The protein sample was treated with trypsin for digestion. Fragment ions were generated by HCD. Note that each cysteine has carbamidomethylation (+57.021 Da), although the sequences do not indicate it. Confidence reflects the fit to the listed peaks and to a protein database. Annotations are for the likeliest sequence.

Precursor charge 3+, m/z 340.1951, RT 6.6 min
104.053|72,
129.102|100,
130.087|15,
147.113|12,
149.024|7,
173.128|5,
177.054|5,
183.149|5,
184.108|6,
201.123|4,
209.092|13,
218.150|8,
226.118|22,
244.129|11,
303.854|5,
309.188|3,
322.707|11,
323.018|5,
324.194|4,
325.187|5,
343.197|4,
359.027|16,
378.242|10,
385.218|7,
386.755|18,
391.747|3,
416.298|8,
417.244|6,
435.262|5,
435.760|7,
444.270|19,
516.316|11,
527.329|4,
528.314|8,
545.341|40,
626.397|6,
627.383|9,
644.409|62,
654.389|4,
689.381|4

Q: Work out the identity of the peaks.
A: y1 at 147.113, y3 at 416.298, y4 at 545.341, y5 at 644.409, y5(2+) at 322.707, y6(2+) at 386.755, y7(2+) at 444.270, y1-H2O at 129.102, y1-NH3 at 130.087, y4-H2O at 527.329, y4-NH3 at 528.314, y5-H2O at 626.397, y5-NH3 at 627.383, y6-NH3(2+) at 378.242, y7-H2O(2+) at 435.262, y7-NH3(2+) at 435.760, internal DK at 244.129, internal DKV at 343.197, internal VER at 385.218, imm M at 104.053

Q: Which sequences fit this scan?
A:
- MDKVERLK (prob. 99%)